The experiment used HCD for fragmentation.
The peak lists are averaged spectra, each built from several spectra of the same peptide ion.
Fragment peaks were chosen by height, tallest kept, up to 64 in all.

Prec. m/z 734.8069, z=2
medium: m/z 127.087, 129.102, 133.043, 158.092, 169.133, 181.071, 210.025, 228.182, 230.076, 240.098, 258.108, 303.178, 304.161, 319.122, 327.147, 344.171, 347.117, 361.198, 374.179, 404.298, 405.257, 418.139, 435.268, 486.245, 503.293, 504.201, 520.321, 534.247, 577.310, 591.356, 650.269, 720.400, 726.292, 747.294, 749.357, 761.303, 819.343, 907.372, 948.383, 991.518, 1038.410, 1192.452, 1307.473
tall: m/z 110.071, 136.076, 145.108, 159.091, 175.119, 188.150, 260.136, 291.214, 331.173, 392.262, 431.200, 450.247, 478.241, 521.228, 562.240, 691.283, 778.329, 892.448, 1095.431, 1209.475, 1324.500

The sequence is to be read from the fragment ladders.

Precursor at m/z 734.8069 and 2+, hence neutral mass 1467.599 Da.

y ladder, starting at 19.018 for water plus a proton, read from the C-terminus:
y1 175.119: +156.101 = R
y2 361.198: +186.079 = W
y? 521.228: +160.030 = maybe C + G; order not shown
y? 650.269: +129.041 = E
y? 778.329: +128.060 = Q
y? 907.372: +129.043 = E
y? 1038.410: +131.038 = M
y? 1095.431: +57.021 = G
y? 1209.475: +114.044 = N
Delta mass, final y ion to intact peptide (MH+): 259.13 = D with the terminal +144.10

b series (read from the N-terminus; start 1.007, a proton):
b1 260.136: +259.129 = D with the terminal +144.10
b2 374.179: +114.043 = N
b3 431.200: +57.021 = G
b4 562.240: +131.040 = M
b5 691.283: +129.043 = E
b6 819.343: +128.060 = Q
b7 948.383: +129.040 = E
Whole peptide (MH+, less water) minus the last b ion: 502.21 = a gap, left open

These steps get as far as [iTRAQ4plex]-DNGMEQE[gap 160.030]WR, leaving the gaps open.

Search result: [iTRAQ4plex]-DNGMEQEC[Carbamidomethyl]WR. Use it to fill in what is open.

160.030 Da is C[Carbamidomethyl], whose residues add up to 160.031.
Total: 1467.599 Da calculated, 1467.599 Da from the precursor.

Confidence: 99%
Assignments:
ion	m/z
immonium C(cam)	133.043
cleaved tag	145.108
y1-NH3	158.092
immonium W	159.091
y1	175.119
internal EQ-H2O	240.098
internal EQ	258.108
b1	260.136
internal C[Carbamidomethyl]W-CO	319.122
y2-NH3	344.171
internal C[Carbamidomethyl]W	347.117
y2	361.198
b2	374.179
internal QEC[Carbamidomethyl]	418.139
b3	431.200
y3-NH3	504.201
y3	521.228
a4	534.247
b4	562.240
y4	650.269
b5	691.283
precursor-NH3++	726.292
y5-NH3	761.303
y5	778.329
b6	819.343
y6	907.372
b7	948.383
y7	1038.410
y8	1095.431
y9-NH3	1192.452
y9	1209.475